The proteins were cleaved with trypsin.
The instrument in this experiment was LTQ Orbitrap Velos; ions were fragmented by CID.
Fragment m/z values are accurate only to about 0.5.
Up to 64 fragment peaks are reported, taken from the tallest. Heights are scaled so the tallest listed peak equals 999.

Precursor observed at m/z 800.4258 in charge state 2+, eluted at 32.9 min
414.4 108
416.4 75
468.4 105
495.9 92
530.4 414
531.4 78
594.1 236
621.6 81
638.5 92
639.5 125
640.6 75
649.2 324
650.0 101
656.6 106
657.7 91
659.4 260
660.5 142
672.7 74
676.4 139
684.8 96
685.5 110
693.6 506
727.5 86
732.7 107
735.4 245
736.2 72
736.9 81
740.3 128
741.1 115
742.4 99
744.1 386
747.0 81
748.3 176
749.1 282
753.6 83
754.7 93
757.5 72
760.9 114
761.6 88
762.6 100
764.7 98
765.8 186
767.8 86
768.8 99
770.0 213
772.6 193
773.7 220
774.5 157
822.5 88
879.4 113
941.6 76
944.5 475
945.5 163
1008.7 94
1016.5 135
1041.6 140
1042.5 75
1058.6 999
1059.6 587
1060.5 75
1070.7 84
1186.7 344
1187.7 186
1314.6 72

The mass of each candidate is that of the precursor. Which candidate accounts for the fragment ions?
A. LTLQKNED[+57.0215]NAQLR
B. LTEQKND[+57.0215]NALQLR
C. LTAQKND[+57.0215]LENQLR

C
Tally of matched b and y ions: 7 for A, 4 for B and 16 for C.

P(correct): 0.90
Explained peaks: 414.4 b4, 416.4 y3, 530.4 y4, 531.4 y4 isotope, 594.1 y9++, 638.5 b6-H2O, 639.5 b6-NH3, 656.6 b6, 659.4 y5, 660.5 y5 isotope, 693.6 y11++, 744.1 y12++, 772.6 y6, 941.6 b8, 944.5 y7, 945.5 y7 isotope, 1041.6 y8-NH3, 1042.5 y8-NH3 isotope, 1058.6 y8, 1059.6 y8 isotope, 1070.7 b9, 1186.7 y9, 1187.7 y9 isotope, 1314.6 y10